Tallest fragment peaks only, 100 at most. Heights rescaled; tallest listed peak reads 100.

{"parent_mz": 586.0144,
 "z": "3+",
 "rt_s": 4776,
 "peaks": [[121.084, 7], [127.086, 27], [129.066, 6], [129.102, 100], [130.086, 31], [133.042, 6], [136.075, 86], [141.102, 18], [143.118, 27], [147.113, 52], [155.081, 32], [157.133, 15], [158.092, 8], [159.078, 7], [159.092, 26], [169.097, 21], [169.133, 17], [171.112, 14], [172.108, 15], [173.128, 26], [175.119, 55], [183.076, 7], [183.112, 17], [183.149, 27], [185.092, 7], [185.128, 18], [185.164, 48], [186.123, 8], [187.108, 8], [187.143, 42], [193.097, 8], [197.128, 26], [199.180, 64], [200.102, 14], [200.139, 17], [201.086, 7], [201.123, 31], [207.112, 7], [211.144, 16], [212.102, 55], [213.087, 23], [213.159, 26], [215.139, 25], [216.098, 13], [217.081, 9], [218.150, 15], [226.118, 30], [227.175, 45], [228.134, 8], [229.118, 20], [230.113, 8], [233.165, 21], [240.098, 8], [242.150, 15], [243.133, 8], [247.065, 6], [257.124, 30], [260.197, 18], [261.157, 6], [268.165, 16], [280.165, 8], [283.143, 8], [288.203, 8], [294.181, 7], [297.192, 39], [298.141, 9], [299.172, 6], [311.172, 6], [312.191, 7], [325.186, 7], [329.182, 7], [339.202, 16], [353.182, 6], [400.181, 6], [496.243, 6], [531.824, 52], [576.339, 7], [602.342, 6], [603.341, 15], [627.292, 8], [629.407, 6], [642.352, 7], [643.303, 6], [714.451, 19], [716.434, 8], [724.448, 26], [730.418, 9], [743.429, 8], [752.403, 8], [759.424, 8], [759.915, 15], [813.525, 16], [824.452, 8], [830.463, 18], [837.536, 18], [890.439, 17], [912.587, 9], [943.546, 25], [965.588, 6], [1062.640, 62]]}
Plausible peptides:
#1 GPGLAQGLPQLHSLVLR, probability 99%
PTMs: none | Formula: C79H134N24O21 | Calculated mass: 1755.0155 Da | Explained intensity: 21% | Bonds covered: 9 of 16 | Species: Homo sapiens | Observed mass: 1755.021 Da | Termini: one end was not made by the enzyme | Order not shown by the fragments: G1-P2, A5-L8, H12-V15
What each peak is:
127.09	a2
155.08	b2
158.09	y1-NH3
175.12	y1
212.10	b3
288.20	y2
297.19	a4
325.19	b4
531.82	y9++
724.45	y6
837.54	y7
965.59	y8
1062.64	y9

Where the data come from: Material from Homo sapiens was analysed. Recorded for this sample: strain: UM-UC-3; material: cultured cells; genotype: HDAC5 overexpression (lentiviral); health: urothelial carcinoma; medium: DMEM GlutaMAX with 10% fetal calf serum. Proteolysis: trypsin. Fragmentation was carried out by HCD, with Q Exactive as the instrument.